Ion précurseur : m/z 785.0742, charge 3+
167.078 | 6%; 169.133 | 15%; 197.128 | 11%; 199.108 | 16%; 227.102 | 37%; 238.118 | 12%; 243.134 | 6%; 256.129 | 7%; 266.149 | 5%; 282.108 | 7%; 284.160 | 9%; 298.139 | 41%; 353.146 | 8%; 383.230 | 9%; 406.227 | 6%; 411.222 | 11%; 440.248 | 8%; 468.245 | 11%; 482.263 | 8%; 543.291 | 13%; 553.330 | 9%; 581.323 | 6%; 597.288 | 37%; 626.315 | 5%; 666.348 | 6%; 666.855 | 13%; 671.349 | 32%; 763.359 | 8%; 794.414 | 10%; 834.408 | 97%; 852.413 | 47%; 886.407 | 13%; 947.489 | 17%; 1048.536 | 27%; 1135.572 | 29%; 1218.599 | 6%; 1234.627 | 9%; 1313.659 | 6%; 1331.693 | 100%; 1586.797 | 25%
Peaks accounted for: 406.23 = y4 | 543.29 = y5 +H | 671.35 = y7 +GA | 834.41 = y8 +Y | 947.49 = y9 +I | 1048.54 = y10 +T | 1135.57 = y11 +S | 1234.63 = y12 +V | 1331.69 = y13 +P | 666.35 = y13(2+) | 1586.80 = y16 +PSA | 468.25 = b5 | 581.32 = b6 +L | 597.29 = y6-NH3 | 1313.66 = y13-H2O | 440.25 = a5 | 553.33 = a6 | 169.13 = int(PV-CO) | 197.13 = int(PV) | 199.11 = int(PE-CO) | 227.10 = int(PE) | 238.12 = int(PSA-H2O) | 256.13 = int(PSA) | 266.15 = int(PVS-H2O) | 284.16 = int(PVS) | 298.14 = int(PEA) | 411.22 = int(LPEA)
Candidate: GLPEALADPSAPVSTIYGAHTASK 99%
Molecular formula: C104H165N27O35 | Protein: FAD/NAD(P)-binding domain-containing protein (SMACR_07747, A0A8S8ZJ76) | Precursor neutral mass: 2352.201 Da | Stretches of unproven order: G1-A5, A7-D8, P9-A11, G18-A19, T21-K24

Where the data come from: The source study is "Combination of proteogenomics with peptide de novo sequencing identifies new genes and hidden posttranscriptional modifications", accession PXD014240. The sample originates from Sordaria macrospora. Experimental condition: strain: R19027 (wild type); genotype: wild type; genome: PRJNA391581; material: mycelium; time: 7 days; medium: BMM liquid medium; method: trypsin digestion, pH 8. The protease here was trypsin.